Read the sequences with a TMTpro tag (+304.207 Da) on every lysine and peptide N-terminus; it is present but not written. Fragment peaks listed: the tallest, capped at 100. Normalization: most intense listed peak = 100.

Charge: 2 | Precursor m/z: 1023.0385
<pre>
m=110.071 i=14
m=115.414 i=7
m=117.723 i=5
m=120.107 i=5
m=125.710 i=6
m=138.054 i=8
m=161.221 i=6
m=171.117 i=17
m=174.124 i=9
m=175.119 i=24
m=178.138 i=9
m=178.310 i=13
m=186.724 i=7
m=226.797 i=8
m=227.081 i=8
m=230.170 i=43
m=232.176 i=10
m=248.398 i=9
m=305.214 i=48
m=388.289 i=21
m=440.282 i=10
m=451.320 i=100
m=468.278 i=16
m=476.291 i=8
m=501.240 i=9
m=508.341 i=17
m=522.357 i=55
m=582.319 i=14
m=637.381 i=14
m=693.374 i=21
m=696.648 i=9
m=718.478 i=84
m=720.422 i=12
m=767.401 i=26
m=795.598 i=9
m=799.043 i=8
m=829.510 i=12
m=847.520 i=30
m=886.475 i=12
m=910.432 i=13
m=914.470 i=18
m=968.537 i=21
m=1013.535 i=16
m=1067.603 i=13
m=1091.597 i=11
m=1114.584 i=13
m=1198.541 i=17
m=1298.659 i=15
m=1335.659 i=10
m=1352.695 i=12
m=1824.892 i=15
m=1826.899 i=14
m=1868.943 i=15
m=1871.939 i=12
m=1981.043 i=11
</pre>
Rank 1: YNANFVTFM[Oxidation]EGK 99%
Precursor error: +1.9 ppm; Explained intensity: 36%; Bond coverage: 9 of 11; From protein: Lysine-specific demethylase 2A (Kdm2a, P59997); Precursor neutral mass: 2044.062 Da; Residues whose order the peaks leave open: A3-N4, F8-M9
Annotation: 305.21 [cleaved tag]; 440.28 [a1]; 451.32 [y1]; 468.28 [b1]; 508.34 [y2]; 582.32 [b2]; 637.38 [y3]; 720.42 [y4-CH4SO]; 767.40 [b4]; 886.48 [a5]; 914.47 [b5]; 968.54 [y6-CH4SO]; 1013.54 [b6]; 1067.60 [y7-CH4SO]; 1114.58 [b7]

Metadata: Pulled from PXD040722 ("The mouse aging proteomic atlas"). The sample was sourced from Mus musculus. Sample conditions: strain: C57BL/6J; genotype: wild type; mixed in run: ages 6, 15, 24 and 30 months. The proteins had been digested by trypsin. The mass spectrometer used for acquisition was Orbitrap Fusion Lumos.